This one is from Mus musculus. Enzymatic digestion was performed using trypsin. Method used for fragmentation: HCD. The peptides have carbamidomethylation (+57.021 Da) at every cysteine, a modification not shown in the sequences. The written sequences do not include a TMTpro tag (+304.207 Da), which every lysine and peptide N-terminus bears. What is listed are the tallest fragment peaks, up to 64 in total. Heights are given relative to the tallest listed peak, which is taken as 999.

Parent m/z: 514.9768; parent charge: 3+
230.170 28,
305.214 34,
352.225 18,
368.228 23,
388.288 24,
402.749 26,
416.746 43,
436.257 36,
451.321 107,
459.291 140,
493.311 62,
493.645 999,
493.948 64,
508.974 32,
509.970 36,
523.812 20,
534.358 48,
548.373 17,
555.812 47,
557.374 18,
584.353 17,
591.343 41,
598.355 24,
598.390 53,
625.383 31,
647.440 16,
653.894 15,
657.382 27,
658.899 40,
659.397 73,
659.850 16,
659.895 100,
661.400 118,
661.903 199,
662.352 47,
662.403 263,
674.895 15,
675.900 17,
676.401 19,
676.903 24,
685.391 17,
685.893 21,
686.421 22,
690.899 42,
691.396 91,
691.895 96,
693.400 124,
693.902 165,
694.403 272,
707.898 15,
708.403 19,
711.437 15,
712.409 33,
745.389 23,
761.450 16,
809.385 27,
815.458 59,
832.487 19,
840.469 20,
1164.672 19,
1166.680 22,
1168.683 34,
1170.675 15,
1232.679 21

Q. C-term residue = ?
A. Lysine [K].

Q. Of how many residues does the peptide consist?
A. It contains 7 residues.

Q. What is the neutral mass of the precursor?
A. It is 1541.909 Da, since (m/z − 1.00728) × 3 gives that value.

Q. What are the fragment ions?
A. 451.321 [y(1) +K], 598.355 [y(2) +M(ox)], 711.437 [y(3) +I], 352.225 [b(3)++ +RLE], 832.487 [b(4) +E], 416.746 [b(4)++], 534.358 [y(2)-CH4SO], 647.440 [y(3)-CH4SO], 557.374 [b(2)-NH3], 686.421 [b(3)-NH3], 815.458 [b(4)-NH3], 493.645 [precursor-CH4SO+++], 508.974 [precursor-H2O+++], 305.214 [tag ion]

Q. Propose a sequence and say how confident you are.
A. {"RLEEIM(ox)K": "90%"}

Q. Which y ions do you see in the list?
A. y1, y2 and y3.

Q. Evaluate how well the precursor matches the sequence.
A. m/z (calc) = 514.9772; error = -0.7 ppm.

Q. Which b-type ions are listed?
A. b3 and b4.